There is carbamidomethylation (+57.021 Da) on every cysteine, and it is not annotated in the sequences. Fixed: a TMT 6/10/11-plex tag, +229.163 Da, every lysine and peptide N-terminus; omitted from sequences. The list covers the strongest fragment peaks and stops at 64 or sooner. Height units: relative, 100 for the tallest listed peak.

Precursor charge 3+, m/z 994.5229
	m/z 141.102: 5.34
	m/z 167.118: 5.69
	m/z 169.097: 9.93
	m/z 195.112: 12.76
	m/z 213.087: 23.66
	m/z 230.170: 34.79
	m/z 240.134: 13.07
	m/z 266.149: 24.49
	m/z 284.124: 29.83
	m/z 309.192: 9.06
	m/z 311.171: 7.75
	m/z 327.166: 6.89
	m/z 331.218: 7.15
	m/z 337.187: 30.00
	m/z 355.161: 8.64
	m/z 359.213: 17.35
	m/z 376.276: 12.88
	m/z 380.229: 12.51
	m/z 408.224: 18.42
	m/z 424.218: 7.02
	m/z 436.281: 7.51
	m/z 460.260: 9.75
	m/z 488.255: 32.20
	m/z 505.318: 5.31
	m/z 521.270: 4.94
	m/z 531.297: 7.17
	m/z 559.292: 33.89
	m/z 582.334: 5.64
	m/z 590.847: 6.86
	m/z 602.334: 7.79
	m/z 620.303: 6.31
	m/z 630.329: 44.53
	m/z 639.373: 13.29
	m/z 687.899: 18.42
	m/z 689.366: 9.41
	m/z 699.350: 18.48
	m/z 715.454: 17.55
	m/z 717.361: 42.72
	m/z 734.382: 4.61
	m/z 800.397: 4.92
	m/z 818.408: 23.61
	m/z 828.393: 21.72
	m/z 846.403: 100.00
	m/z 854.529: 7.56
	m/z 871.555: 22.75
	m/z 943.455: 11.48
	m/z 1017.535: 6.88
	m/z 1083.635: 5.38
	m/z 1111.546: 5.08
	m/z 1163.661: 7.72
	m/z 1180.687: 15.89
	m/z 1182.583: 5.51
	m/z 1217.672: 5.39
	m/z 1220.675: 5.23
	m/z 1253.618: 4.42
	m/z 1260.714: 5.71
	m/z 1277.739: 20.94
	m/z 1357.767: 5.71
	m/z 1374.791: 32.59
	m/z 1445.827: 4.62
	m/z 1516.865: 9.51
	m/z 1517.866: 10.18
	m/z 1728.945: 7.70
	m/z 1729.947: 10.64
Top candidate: EEAASEPPAAAPDAAPPPPDRPIEK (very strong)
Molecular formula: C126[13C]8H211N31[15N]2O43
Theoretical neutral mass: 2980.5548 Da
Mass error: -2.6 ppm
Intensity explained: 92%
Source protein: Protein CASC3 (CASC3, O15234)
Stretches of unproven order: P8-A9, P12-D13, P19-D20, P22-I23
What each peak is: 846.40 [b6] | 630.33 [b4] | 717.36 [b5] | 230.17 [cleaved tag] | 559.29 [b3] | 1374.79 [y10] | 488.26 [b2] | 337.19 [int PPAA] | 284.12 [int APD] | 266.15 [int PPA] | 213.09 [int PD] | 818.41 [a6] | 871.56 [y5] | 828.39 [b6-H2O] | 1277.74 [y9] | 699.35 [b5-H2O] | 408.22 [int PPAAA] | 687.90 [y10++] | 715.45 [y4] | 359.21 [b1] | 1180.69 [y8] | 639.37 [y9++] | 240.13 [int PAA] | 376.28 [y1] | 195.11 [int PP] | 943.46 [b7] | 1729.95 [y14 13C] | 1517.87 [y12 13C] | 169.10 [int PA] | 460.26 [a2] | 1516.87 [y12] | 689.37 [a5] | 355.16 [int AAPD] | 602.33 [a4] | 311.17 [int PAAA] | 1163.66 [y8-NH3] | 1728.95 [y14] | 854.53 [y5-NH3] | 436.28 [y5++] | 531.30 [a3] | 331.22 [a1] | 590.85 [y8++] | 1260.71 [y9-NH3] | 1357.77 [y10-NH3] | 167.12 [int PP-CO] | 582.33 [y8-NH3++] | 1182.58 [b10] | 1083.64 [y7] | 141.10 [int PA-CO] | 505.32 [y2] | 1111.55 [b9] | 1445.83 [y11] | 1253.62 [b11]

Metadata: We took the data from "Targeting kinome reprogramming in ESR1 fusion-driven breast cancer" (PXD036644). Species in the dataset: Homo sapiens and Mus musculus. The digest was prepared with trypsin. MS/MS on LTQ Orbitrap, fragmentation by HCD.